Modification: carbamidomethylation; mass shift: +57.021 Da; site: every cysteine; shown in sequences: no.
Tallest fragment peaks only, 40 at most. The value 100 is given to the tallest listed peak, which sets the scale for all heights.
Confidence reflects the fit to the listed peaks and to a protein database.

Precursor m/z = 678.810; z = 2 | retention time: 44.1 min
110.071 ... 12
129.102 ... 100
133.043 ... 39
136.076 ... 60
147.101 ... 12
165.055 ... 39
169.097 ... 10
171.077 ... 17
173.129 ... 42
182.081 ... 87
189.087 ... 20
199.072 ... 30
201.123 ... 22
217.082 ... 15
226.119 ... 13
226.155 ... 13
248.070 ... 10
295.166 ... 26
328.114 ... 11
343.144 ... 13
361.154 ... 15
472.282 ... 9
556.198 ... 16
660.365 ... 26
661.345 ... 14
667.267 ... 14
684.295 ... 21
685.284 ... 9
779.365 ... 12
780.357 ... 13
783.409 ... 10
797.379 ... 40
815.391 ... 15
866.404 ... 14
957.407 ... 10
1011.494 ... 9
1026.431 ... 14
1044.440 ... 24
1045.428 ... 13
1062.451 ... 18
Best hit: ESENNKLCSLY 99%
PTMs: only the fixed ones
Formula: C56H89N15O22S
Share of listed intensity explained: 63%
Bonds covered: 6 of 10
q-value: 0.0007
Protein: Transcription factor SOX-6 (SOX6, P35712)
What each peak is: 182.081 = y(1), 295.166 = y(2), 783.409 = y(6), 1011.494 = y(8), 217.082 = b(2), 815.391 = b(7), 1062.451 = b(9), 199.072 = b(2)-H2O, 328.114 = b(3)-H2O, 556.198 = b(5)-H2O, 684.295 = b(6)-H2O, 685.284 = b(6)-NH3, 343.144 = b(6)-NH3++, 797.379 = b(7)-H2O, 957.407 = b(8)-H2O, 1044.440 = b(9)-H2O, 1045.428 = b(9)-NH3, 189.087 = a(2), 173.129 = int. SL-CO, 201.123 = int. SL, 248.070 = int. CS, 361.154 = int. LCS, 133.043 = immonium C(cam), 136.076 = immonium Y

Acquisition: Sample species: Homo sapiens. Recorded for this sample: strain: BT245; material: cells; genotype: H3K27M knockout (mutant H3F3A allele disrupted); health: diffuse midline glioma, H3K27-altered; treatment: untreated; medium: tumour stem medium; extract: HLA class I immunoprecipitation (W6/32). Take into account that no protease digestion was applied to these peptides. Tandem mass spectra were obtained on Orbitrap Exploris 480 by means of HCD fragmentation.